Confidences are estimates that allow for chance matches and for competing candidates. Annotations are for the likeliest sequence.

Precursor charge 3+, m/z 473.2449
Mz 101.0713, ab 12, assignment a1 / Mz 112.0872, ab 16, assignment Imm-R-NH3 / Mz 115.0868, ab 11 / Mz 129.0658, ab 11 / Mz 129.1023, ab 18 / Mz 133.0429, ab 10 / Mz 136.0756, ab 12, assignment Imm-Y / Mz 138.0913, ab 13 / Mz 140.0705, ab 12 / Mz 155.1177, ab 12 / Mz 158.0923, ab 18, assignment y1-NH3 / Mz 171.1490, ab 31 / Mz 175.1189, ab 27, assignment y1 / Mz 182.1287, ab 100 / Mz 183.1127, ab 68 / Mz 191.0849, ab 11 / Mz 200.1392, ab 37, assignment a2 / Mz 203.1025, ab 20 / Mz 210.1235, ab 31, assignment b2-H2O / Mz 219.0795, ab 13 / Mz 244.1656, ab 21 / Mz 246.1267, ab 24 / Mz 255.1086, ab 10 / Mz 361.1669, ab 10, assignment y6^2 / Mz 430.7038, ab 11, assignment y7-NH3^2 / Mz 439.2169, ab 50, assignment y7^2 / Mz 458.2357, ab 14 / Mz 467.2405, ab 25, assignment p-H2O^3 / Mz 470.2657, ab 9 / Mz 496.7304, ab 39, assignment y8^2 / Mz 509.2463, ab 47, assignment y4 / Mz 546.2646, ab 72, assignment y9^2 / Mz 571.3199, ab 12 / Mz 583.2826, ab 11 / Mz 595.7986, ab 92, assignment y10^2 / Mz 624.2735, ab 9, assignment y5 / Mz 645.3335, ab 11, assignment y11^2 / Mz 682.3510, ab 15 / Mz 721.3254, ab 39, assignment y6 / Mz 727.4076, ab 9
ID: QVVVDRPDYNGR - 99%
PTMs: none; Molecular formula: C60H96N20O20; Theoretical neutral mass: 1416.7110 Da; Mass error: +1.3 ppm; Share of listed intensity explained: 55%; Cleavages seen: 9 of 11; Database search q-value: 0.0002; Taxon: Synechococcus elongatus

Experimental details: The sample was taken from Synechococcus elongatus PCC 7942 = FACHB-805. Sample conditions: strain: PCC 7942; material: isolated thylakoid membranes; genotype: wild type; medium: BG11; treatment: growth light (40 µmol photons m-2 s-1); time: 14 days. Enzyme: trypsin. Mass spectrometer: Q Exactive.